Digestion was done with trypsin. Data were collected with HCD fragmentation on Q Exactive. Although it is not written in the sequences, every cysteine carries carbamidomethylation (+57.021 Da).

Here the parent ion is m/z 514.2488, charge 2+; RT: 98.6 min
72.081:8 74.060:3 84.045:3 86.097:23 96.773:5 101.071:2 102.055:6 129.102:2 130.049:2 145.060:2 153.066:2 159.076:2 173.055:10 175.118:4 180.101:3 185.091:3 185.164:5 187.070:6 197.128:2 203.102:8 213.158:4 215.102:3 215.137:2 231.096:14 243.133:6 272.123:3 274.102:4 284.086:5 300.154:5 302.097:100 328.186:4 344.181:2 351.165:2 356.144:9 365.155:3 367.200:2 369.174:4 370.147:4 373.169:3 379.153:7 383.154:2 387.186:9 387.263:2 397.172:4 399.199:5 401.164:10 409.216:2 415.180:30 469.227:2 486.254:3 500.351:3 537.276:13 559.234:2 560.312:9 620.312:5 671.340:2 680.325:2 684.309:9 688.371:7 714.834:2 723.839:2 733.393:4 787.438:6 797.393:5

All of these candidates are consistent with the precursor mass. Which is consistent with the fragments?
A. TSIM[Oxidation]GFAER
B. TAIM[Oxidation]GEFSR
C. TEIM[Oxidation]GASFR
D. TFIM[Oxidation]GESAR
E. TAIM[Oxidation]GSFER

(C)
Tally of matched b and y ions: 1 for A, 2 for B, 8 for C, 1 for D and 1 for E.

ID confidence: 99%
Marked peaks: 74.060 is a1+ | 84.045 is imm. E-H2O | 86.097 is imm. L/I | 102.055 is imm. E | 175.118 is y1+ | 203.102 is a2+ | 231.096 is b2+ | 344.181 is b3+ | 367.200 is y7-CH4SO++ | 399.199 is y7++ | 409.216 is y3+ | 537.276 is y5+ | 620.312 is y6-CH4SO+ | 684.309 is y6+ | 733.393 is y7-CH4SO+ | 797.393 is y7+